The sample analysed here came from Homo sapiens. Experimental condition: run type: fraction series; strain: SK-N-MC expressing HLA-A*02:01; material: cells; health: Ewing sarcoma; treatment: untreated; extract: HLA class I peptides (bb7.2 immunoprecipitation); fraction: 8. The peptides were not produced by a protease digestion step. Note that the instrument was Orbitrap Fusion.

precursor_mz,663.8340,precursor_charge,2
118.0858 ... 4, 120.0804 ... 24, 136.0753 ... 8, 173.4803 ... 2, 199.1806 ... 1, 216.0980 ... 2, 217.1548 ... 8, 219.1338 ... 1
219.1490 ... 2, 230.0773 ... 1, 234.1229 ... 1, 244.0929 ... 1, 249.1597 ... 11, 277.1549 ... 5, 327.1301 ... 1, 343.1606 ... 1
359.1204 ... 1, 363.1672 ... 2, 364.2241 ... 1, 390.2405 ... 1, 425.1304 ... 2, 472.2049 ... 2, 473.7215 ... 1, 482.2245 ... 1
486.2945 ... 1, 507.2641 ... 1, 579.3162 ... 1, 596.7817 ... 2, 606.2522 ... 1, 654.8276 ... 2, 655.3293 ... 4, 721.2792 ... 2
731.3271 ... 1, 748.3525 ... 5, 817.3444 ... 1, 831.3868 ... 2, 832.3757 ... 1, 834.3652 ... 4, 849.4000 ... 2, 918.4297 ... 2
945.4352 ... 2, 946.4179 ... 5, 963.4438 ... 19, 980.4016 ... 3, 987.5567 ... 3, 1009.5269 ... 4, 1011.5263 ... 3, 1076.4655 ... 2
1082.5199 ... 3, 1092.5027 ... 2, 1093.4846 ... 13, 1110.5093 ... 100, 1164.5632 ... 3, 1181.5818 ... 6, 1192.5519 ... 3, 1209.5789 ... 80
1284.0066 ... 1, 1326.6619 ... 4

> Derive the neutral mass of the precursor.
The expression (m/z − 1.00728) × 2 evaluates to 1325.653 Da.

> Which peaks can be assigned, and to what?
118.0858 is y1 +V | 217.1548 is y2 +V | 364.2241 is y3 +F | 579.3162 is y5 +TN | 277.1549 is b2 +YI | 390.2405 is b3 +L | 748.3525 is b6 +DNE | 849.4000 is b7 +T | 963.4438 is b8 +N | 1110.5093 is b9 +F | 1209.5789 is b10 +V | 731.3271 is b6-NH3 | 831.3868 is b7-H2O | 832.3757 is b7-NH3 | 945.4352 is b8-H2O | 946.4179 is b8-NH3 | 1092.5027 is b9-H2O | 1093.4846 is b9-NH3 | 1192.5519 is b10-NH3 | 249.1597 is a2 | 1082.5199 is a9 | 1181.5818 is a10 | 654.8276 is parent-H2O(2+) | 1326.6619 is parent | 216.0980 is int TN | 230.0773 is int DN | 244.0929 is int NE | 343.1606 is int LDN | 359.1204 is int DNE | 363.1672 is int TNF | 472.2049 is int LDNE | 120.0804 is F immonium | 136.0753 is Y immonium

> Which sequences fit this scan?
YILDNETNFVV [secure]